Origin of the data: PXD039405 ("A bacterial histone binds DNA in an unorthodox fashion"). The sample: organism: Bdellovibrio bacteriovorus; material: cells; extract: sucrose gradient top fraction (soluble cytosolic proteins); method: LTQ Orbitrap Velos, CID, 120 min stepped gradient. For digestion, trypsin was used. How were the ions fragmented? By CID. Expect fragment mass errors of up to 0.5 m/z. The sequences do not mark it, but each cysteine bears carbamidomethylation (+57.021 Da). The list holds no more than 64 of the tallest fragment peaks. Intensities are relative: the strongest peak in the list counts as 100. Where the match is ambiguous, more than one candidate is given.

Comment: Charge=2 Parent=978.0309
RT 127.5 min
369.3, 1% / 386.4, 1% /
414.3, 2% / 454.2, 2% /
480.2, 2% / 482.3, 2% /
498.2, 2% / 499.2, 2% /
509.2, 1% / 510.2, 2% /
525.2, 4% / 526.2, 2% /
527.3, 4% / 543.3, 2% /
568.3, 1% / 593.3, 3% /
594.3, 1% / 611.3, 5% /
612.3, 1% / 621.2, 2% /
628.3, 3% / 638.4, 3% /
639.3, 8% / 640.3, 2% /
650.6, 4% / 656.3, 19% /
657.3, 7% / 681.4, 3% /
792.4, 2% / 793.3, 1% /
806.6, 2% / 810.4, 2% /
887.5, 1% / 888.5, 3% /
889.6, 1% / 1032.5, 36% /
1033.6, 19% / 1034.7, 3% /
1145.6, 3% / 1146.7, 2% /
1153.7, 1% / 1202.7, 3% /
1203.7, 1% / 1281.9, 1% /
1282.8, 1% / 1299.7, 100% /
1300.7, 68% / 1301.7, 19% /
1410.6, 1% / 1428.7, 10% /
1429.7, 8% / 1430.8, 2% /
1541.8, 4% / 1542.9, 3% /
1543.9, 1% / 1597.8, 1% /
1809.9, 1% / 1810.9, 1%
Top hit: GENILEPGLPESFNVLVK
Estimated probability: 90%
Theoretical neutral mass: 1954.0411 Da; Intensity explained: 81%; Taxon: Bdellovibrio bacteriovorus
Identified fragments: 414.3 -> b4, 509.2 -> b5-H2O, 510.2 -> b5-NH3, 527.3 -> b5, 628.3 -> a6, 638.4 -> b6-H2O, 639.3 -> b6-NH3, 640.3 -> b6-NH3 M+1, 650.6 -> y12 2+, 656.3 -> b6, 657.3 -> b6 M+1, 792.4 -> b8-H2O, 810.4 -> b8, 1032.5 -> y9, 1033.6 -> y9 M+1, 1145.6 -> y10, 1146.7 -> y10 M+1, 1202.7 -> y11, 1203.7 -> y11 M+1, 1299.7 -> y12, 1300.7 -> y12 M+1, 1428.7 -> y13, 1429.7 -> y13 M+1, 1541.8 -> y14, 1542.9 -> y14 M+1